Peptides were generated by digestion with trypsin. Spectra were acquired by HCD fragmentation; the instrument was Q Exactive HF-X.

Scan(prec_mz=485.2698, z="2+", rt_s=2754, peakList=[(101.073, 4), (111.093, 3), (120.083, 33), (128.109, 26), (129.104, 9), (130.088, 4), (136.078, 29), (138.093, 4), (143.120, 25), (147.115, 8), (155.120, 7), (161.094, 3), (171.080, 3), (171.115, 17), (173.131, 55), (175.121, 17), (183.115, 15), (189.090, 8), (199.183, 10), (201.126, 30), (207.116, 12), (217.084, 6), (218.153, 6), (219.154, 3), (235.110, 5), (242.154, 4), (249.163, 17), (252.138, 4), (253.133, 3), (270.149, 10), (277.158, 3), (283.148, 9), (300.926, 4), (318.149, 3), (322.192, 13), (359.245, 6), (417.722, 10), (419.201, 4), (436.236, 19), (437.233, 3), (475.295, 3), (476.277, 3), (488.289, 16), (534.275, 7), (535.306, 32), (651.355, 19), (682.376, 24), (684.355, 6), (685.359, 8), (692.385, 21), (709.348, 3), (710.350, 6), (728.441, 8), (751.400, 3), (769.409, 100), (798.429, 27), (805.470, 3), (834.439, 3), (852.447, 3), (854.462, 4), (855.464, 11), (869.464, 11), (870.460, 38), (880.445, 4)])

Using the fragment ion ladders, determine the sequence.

The precursor at m/z 485.2698, charge 2+, has a neutral mass of 968.525 Da.

Start at 19.018 (water plus a proton) and follow the y series from the C-terminus:
y1 175.121: +156.103 = R
y2 322.192: +147.071 = F
y3 436.236: +114.044 = N
y4 535.306: +99.070 = V
y5 682.376: +147.070 = F
y6 769.409: +87.033 = S
y7 870.460: +101.051 = T
Intact peptide (MH+) less the final y ion: 99.07 = V

VTSFVNFR, calculated mass 968.508 Da, is the peptide that was matched.

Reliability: very strong, 99%
Matched peaks:
ion	m/z
immonium F	120.083
internal-TS-28	161.094
internal-TS-18	171.080
a2	173.131
y1	175.121
b2-18	183.115
internal-TS	189.090
b2	201.126
internal-SF-28	207.116
internal-SF	235.110
b3-18	270.149
y2	322.192
y3	436.236
y4	535.306
y5	682.376
y6-18	751.400
y6	769.409
y7-18	852.447
y7	870.460